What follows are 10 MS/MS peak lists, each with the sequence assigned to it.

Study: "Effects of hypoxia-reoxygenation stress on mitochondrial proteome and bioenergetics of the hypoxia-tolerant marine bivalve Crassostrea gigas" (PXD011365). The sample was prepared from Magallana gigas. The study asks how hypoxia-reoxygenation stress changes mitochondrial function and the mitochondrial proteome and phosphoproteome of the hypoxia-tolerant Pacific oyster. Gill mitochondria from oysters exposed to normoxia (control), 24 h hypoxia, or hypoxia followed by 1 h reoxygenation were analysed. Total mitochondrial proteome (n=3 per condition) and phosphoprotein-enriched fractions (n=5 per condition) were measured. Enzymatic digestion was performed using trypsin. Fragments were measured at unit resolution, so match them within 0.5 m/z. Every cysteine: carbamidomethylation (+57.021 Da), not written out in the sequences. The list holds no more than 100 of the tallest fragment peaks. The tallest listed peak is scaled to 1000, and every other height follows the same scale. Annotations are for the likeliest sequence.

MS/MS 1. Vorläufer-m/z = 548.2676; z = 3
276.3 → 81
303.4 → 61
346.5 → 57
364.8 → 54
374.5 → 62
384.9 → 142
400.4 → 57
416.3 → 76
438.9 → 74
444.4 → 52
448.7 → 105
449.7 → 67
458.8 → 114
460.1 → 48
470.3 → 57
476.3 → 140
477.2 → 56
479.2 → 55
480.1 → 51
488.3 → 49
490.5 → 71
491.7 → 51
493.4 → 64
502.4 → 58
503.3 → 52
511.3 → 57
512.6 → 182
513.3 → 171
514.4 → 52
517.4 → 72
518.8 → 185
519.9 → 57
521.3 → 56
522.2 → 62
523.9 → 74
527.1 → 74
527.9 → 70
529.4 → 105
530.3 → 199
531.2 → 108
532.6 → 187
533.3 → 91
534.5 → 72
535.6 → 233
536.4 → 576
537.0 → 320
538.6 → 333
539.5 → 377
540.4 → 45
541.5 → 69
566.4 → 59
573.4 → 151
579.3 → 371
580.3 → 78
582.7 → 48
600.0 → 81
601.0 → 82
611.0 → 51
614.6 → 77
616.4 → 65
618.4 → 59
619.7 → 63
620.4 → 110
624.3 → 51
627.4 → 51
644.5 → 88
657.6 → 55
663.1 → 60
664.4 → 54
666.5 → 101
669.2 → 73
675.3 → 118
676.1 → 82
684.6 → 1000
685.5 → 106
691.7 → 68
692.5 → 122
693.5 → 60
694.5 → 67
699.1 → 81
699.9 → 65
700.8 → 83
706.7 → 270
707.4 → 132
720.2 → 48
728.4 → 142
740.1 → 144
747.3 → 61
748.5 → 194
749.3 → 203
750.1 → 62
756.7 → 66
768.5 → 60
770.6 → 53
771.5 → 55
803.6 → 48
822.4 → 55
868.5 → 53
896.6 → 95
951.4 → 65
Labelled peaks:
  276.3 b2+
  416.3 y3+
  476.3 b7++
  579.3 y4+
  580.3 y4+ 13C
  675.3 y5-NH3+ or y10-H2O++
  684.6 y10++
  692.5 y5+
  693.5 y5+ 13C
  748.5 y11++
  822.4 b6+
  951.4 b7+
Peptide candidates:
#1 FQEECKEIYLQR - 99%
Mods: only the fixed ones
Chemical formula: C72H111N19O23S
Precursor mass error: -0.7 ppm

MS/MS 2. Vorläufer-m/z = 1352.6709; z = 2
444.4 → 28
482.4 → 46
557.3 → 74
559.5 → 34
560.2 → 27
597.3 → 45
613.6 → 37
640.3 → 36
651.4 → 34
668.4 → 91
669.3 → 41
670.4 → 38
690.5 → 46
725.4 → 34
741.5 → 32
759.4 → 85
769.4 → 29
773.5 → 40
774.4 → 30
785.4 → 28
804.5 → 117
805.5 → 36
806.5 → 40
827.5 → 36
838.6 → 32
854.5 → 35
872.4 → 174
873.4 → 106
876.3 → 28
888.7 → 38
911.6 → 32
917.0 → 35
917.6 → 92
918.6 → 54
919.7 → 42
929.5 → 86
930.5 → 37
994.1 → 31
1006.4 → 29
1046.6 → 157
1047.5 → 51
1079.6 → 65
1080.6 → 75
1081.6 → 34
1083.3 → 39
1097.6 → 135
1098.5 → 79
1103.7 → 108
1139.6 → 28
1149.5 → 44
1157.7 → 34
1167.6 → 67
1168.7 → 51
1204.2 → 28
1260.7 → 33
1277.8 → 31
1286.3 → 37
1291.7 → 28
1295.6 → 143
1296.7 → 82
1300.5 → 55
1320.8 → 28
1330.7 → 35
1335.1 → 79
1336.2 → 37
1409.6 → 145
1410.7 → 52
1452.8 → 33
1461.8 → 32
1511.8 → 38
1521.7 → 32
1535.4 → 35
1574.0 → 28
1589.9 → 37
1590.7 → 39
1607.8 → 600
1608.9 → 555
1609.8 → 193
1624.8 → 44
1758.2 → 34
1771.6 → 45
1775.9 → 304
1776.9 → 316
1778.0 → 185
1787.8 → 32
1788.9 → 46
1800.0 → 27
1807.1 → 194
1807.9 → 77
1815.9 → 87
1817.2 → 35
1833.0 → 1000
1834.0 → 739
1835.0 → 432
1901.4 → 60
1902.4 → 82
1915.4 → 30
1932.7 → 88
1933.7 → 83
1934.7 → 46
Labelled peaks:
  444.4 y4+
  482.4 b5-H2O+
  690.5 y6+
  804.5 y7+
  805.5 y7+ 13C
  854.5 b8-H2O+
  872.4 b8+
  873.4 b8+ 13C
  911.6 b9-H2O+
  917.0 y17++
  917.6 y8+
  918.6 y8+ 13C
  929.5 b9+
  930.5 b9+ 13C
  1046.6 y19++
  1079.6 b11-H2O+
  1080.6 y9+
  1081.6 y9+ 13C
  1097.6 b11+
  1098.5 b11+ 13C
  1167.6 y10+
  1168.7 y10+ 13C
  1260.7 y23++
  1295.6 y11+ or b13+
  1409.6 b14+ or y12+
  1589.9 y14-H2O+
  1607.8 y14+
  1608.9 y14+ 13C
  1624.8 b16+
  1775.9 y16+
  1776.9 y16+ 13C
  1787.8 b17+
  1815.9 y17-NH3+
  1833.0 y17+
  1834.0 y17+ 13C
Peptide candidates:
#1 LADEAICVGPAPTNQSYLNMDAILK - 99%
Mods: only the fixed ones
Chemical formula: C117H190N30O39S2
Precursor mass error: +0.9 ppm

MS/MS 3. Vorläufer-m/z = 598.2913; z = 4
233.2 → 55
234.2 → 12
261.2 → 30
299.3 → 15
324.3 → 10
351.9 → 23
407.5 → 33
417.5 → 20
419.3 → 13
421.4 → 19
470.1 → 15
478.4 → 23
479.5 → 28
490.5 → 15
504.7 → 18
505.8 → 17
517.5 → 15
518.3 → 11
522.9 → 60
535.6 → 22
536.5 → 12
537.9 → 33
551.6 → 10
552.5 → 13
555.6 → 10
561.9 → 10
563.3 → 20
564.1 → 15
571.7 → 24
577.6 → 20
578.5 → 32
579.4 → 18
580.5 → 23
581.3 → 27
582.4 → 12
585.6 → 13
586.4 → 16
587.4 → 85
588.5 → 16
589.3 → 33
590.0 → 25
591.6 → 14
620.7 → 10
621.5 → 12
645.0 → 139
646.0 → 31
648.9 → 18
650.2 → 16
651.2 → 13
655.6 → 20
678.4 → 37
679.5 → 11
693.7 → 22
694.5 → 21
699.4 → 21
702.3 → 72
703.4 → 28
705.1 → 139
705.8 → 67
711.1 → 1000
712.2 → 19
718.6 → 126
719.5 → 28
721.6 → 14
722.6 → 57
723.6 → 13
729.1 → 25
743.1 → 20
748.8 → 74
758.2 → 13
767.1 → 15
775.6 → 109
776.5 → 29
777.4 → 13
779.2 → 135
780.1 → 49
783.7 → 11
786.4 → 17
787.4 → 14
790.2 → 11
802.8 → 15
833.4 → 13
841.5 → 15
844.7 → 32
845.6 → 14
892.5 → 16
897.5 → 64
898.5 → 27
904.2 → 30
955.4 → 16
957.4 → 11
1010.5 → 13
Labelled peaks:
  233.2 a2+
  261.2 b2+
  522.9 y9++
  587.4 y10++
  645.0 y11++
  705.1 y17-NH3+++ or y17-H2O+++
  711.1 y17+++
  718.6 y12++
  775.6 y13++
  779.2 b12++
  904.2 y15++
Peptide candidates:
#1 FIWHAWNFDEPISKEDVEK - 99%
Mods: none
Chemical formula: C113H156N26O32
Precursor mass error: -0.8 ppm

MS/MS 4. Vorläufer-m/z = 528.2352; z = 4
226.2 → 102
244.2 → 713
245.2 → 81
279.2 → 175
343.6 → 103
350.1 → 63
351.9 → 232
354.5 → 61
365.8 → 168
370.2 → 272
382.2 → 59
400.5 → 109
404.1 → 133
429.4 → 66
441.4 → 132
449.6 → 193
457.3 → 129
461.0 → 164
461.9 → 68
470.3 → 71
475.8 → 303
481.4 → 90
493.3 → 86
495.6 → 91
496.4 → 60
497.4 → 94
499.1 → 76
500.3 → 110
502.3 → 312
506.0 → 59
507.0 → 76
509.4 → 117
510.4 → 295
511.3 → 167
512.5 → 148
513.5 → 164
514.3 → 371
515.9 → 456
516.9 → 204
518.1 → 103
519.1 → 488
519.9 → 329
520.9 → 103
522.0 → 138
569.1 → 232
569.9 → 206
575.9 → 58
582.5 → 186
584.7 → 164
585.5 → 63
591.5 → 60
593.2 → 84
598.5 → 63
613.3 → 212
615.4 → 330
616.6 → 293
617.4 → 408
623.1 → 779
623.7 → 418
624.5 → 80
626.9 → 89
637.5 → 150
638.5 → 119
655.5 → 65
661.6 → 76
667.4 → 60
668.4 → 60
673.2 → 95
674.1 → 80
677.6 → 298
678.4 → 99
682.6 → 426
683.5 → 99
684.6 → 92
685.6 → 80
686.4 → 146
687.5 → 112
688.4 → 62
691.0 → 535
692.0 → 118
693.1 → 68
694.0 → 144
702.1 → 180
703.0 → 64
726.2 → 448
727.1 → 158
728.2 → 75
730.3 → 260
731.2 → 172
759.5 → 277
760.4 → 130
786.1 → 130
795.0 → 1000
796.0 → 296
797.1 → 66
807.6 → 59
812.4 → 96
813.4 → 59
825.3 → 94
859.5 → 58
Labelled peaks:
  244.2 y2+
  365.8 b6++
  522.0 b9++ or y4+
  593.2 y5+
  623.1 b16+++
  691.0 y12++
  694.0 b12++
  730.3 b6+
  759.5 b13++
  795.0 b14++
Peptide candidates:
#1 CLDHGFPSKPSCMAYDPK - 95%
Mods: only the fixed ones
Chemical formula: C91H136N24O28S3
Precursor mass error: -0.1 ppm

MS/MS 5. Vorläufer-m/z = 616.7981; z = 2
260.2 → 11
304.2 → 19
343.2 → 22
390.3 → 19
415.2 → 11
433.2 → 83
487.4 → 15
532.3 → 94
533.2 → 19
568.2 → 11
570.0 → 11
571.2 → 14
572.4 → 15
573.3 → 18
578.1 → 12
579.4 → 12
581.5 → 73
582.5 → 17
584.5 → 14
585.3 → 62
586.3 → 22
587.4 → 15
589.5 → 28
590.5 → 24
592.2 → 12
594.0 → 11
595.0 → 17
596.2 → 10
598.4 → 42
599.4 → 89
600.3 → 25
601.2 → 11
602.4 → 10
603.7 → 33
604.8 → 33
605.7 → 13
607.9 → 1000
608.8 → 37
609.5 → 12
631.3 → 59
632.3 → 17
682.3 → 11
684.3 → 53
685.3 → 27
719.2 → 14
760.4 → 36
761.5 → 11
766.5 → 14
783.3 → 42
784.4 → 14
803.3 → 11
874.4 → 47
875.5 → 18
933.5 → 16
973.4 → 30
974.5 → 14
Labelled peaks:
  433.2 y3+
  532.3 y4+
  533.2 y4+ 13C
  585.3 b5-NH3+
  586.3 b5-NH3+ 13C
  607.9 precursor-H2O++
  631.3 y5+
  632.3 y5+ 13C
  684.3 b6-NH3+
  685.3 b6-NH3+ 13C
  760.4 y6+
  761.5 y6+ 13C
  783.3 b7-NH3+
  784.4 b7-NH3+ 13C
  874.4 y7+
  875.5 y7+ 13C
  973.4 y8+
  974.5 y8+ 13C
Peptide candidates:
#1 QMVNEVVEER - 99%
Mods: none
Chemical formula: C50H85N15O19S
Precursor mass error: -4.1 ppm

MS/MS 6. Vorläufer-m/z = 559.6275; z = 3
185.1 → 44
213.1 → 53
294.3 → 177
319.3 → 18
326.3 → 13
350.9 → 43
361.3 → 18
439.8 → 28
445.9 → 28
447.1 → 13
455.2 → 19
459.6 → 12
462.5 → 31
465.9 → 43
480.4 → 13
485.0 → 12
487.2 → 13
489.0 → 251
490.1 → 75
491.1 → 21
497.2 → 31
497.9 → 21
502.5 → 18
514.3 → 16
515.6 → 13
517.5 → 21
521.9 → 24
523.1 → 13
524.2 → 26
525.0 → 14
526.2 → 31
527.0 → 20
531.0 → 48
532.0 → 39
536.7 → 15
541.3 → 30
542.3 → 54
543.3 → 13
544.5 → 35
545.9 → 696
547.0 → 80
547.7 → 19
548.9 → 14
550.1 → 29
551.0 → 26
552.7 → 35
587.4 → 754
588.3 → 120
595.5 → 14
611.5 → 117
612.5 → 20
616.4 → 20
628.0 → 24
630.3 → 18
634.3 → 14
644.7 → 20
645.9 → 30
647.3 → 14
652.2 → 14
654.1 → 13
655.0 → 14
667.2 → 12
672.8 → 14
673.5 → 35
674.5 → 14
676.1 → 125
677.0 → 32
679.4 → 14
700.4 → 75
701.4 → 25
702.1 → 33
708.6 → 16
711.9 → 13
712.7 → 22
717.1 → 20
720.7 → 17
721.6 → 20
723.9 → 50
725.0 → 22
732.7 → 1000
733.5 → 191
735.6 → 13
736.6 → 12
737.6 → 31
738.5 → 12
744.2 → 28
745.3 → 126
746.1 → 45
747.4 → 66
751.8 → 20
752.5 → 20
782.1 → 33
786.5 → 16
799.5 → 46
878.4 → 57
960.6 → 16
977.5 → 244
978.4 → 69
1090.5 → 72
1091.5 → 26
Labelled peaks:
  294.3 y5++
  439.8 b7++
  465.9 y8++
  489.0 b8++
  545.9 b9++
  587.4 y5+
  588.3 y5+ 13C
  747.4 b6+
  799.5 y7+
  878.4 b7+
  977.5 b8+
  978.4 b8+ 13C
  1090.5 b9+
  1091.5 b9+ 13C
Peptide candidates:
#1 YNIDQIMVIPEVSR - 99%
Mods: none
Chemical formula: C74H121N19O23S
Precursor mass error: +0.2 ppm

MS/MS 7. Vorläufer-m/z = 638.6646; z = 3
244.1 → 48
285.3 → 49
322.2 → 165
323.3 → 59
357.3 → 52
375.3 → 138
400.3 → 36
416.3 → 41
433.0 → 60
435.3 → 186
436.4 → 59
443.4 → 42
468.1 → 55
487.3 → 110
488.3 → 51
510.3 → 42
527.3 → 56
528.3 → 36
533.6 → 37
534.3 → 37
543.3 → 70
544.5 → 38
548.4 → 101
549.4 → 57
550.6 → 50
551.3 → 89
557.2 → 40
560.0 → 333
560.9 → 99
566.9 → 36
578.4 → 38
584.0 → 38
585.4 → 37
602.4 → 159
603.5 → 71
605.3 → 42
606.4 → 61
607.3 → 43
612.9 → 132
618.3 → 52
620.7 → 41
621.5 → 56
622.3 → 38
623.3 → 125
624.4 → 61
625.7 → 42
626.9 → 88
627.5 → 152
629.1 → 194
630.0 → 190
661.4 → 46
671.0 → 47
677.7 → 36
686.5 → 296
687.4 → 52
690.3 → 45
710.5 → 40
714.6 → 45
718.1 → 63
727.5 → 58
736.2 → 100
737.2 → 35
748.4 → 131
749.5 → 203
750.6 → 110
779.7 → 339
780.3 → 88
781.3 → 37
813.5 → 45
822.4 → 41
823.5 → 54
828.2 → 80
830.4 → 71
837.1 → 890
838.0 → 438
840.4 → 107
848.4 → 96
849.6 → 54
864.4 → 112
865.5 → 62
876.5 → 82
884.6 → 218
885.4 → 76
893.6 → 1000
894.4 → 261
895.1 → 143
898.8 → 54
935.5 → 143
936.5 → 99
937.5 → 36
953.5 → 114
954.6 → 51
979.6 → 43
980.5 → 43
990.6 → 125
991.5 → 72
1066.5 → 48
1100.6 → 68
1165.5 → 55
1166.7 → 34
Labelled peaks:
  357.3 b3+
  375.3 y6++
  487.3 y4+
  543.3 b5+
  602.4 y5+
  603.5 y5+ 13C
  612.9 y11++
  686.5 y12++
  690.3 b6+
  736.2 y13++
  749.5 y6+
  750.6 y6+ 13C
  779.7 y14++
  837.1 y15++
  848.4 b8+
  849.6 b8+ 13C
  864.4 y7+
  865.5 y7+ 13C
  884.6 b16++ or y16-H2O++
  893.6 y16++
  935.5 y8+
  936.5 y8+ 13C
  979.6 b9+
  1066.5 y9+
  1165.5 b11+
  1166.7 b11+ 13C
Peptide candidates:
#1 KIDSVFGTMADFDALRK - 99%
Mods: none
Chemical formula: C85H136N22O26S
Precursor mass error: +0.1 ppm
Species: Magallana gigas

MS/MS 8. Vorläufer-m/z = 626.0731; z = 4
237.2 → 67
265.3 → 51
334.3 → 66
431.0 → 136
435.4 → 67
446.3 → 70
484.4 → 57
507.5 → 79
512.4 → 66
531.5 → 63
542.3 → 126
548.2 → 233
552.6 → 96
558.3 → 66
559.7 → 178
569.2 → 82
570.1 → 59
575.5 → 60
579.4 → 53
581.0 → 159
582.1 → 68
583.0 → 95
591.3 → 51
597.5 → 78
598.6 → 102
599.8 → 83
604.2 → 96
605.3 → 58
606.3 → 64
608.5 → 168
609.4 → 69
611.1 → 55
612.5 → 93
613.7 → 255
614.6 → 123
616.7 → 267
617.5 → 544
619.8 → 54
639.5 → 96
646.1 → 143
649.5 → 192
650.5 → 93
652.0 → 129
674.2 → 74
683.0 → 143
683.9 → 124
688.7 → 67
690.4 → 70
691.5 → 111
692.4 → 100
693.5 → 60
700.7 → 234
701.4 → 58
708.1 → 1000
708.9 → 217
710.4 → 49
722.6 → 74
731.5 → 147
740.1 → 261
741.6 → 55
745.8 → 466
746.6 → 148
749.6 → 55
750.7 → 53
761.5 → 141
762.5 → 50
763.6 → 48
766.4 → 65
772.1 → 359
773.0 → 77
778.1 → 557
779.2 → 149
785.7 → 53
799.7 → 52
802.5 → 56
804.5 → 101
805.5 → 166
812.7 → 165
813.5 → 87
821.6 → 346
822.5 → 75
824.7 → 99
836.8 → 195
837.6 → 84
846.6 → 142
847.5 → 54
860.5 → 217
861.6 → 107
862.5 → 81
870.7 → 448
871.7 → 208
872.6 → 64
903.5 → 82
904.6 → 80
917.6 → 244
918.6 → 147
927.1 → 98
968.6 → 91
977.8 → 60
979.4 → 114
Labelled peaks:
  431.0 b9++
  548.2 y4+
  639.5 y10++
  649.5 y5+
  650.5 y5+ 13C
  683.0 y11++
  690.4 b7+
  740.1 y12++ or y19+++
  761.5 b8+
  778.1 y20+++
  821.6 y13++
  860.5 b9+
  861.6 b9+ 13C
  870.7 b16++
  927.1 b17++
Peptide candidates:
#1 AVLHPTAAVYNSEEKELTLQCK - 99%
Mods: only the fixed ones
Chemical formula: C109H177N29O36S
Precursor mass error: +0.0 ppm

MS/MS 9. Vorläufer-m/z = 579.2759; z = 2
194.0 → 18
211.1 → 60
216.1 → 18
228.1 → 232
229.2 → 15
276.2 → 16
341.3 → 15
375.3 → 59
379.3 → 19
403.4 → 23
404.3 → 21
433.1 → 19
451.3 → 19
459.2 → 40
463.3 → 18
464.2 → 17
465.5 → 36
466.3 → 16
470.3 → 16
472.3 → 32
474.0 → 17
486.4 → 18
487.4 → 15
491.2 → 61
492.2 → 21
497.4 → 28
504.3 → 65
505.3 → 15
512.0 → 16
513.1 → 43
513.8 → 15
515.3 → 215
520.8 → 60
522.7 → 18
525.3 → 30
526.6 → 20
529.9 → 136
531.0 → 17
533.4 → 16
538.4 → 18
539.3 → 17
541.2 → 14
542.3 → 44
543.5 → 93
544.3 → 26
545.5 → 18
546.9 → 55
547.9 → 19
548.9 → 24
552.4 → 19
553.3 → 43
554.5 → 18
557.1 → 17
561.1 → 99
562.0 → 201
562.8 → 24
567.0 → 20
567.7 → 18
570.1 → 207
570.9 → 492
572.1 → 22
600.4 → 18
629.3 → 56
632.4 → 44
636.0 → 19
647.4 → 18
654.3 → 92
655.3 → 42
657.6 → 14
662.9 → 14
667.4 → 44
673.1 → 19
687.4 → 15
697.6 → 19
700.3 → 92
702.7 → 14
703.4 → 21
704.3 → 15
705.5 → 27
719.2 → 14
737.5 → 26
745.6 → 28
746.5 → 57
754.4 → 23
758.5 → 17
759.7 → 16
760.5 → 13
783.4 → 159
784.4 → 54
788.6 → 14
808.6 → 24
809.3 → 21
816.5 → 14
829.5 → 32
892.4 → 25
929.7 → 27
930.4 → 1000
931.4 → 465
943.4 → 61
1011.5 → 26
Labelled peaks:
  211.1 b2-NH3+
  228.1 b2+
  375.3 b3+
  491.2 y4+
  492.2 y4+ 13C
  504.3 b4+
  505.3 b4+ 13C
  529.9 y8++
  570.1 precursor-H2O++
  654.3 y5+
  655.3 y5+ 13C
  667.4 b5+
  754.4 b6+
  783.4 y6+
  784.4 y6+ 13C
  930.4 y7+
  931.4 y7+ 13C
  1011.5 b8+
Peptide candidates:
#1 VQFEYSQEK - 99%
Mods: none
Chemical formula: C52H76N12O18
Precursor mass error: -2.4 ppm

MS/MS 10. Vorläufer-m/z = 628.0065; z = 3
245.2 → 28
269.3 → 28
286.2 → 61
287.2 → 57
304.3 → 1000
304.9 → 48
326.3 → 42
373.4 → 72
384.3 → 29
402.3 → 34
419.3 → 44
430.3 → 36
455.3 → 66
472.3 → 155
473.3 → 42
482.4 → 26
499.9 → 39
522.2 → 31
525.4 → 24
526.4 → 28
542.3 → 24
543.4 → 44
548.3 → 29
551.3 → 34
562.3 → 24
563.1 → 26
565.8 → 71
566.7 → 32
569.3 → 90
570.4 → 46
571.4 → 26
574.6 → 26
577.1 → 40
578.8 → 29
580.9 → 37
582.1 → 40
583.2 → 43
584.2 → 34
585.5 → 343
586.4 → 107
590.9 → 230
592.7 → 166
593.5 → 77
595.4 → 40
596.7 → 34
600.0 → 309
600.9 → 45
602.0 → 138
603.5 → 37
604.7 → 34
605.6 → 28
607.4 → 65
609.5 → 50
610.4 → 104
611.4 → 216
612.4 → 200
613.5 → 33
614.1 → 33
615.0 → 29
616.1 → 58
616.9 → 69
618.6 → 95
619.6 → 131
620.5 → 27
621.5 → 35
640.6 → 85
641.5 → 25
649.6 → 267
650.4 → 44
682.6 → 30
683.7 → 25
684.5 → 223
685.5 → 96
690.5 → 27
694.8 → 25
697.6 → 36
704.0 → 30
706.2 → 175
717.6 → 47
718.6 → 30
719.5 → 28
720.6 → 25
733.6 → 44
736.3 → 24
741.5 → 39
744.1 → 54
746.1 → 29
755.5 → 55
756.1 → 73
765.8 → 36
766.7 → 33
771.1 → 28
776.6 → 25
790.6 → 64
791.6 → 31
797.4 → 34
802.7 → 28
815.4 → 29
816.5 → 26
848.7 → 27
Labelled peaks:
  373.4 y3+
  472.3 y4+
  473.3 y4+ 13C
  585.5 y5+
  586.4 y5+ 13C
  590.9 b11-H2O++
  600.0 b11++
  640.6 b12-H2O++
  649.6 b12++
  684.5 y6+
  685.5 y6+ 13C
  706.2 b13++
Peptide candidates:
#1 ADPSRDEVQSLVIVPTR - 99%
Mods: none
Chemical formula: C80H136N24O28
Precursor mass error: +1.1 ppm